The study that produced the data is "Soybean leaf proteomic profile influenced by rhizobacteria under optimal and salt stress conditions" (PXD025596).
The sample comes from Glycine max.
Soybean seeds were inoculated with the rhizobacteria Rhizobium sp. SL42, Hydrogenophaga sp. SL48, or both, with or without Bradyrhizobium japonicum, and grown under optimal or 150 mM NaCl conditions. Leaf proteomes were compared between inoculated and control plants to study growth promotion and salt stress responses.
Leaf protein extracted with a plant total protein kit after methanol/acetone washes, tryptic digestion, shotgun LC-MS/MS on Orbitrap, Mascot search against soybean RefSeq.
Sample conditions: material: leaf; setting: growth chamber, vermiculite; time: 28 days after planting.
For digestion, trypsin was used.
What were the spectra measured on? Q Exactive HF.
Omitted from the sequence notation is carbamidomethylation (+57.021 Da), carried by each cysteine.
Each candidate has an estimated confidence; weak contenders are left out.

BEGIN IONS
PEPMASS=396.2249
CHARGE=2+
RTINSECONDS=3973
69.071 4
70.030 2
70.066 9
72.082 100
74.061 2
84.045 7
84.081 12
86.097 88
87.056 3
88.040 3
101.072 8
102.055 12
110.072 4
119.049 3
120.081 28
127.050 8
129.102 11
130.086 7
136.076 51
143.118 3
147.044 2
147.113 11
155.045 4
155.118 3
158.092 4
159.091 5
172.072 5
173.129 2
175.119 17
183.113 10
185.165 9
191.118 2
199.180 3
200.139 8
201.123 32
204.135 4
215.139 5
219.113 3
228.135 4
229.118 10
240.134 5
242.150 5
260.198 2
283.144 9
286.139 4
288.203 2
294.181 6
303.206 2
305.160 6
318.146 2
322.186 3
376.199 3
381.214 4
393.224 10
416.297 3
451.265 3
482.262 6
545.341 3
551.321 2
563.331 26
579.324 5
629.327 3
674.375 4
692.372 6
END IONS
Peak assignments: Imm-V at 72.082 | Imm-L/I at 86.097 | a2 at 201.123 | Imm-F at 120.081 | y5 at 563.331 | y1 at 175.119 | Imm-E at 102.055 | b2 at 229.118 | y3 at 393.224 | Imm-E-H2O at 84.045 | y6 at 692.372 | y2-NH3 at 305.160 | int(IGA) at 242.150 | b4-H2O at 381.214 | y1-NH3 at 158.092 | y2 at 322.186 | int(AF) at 219.113 | y3-NH3 at 376.199 | int(AF-CO) at 191.118
Proposed peptide: VEIGAFR
Assignment confidence: 55%
Next best: VEGIAFR - 20%
The fragments do not clearly separate these candidates.
Precursor neutral mass: 790.435 Da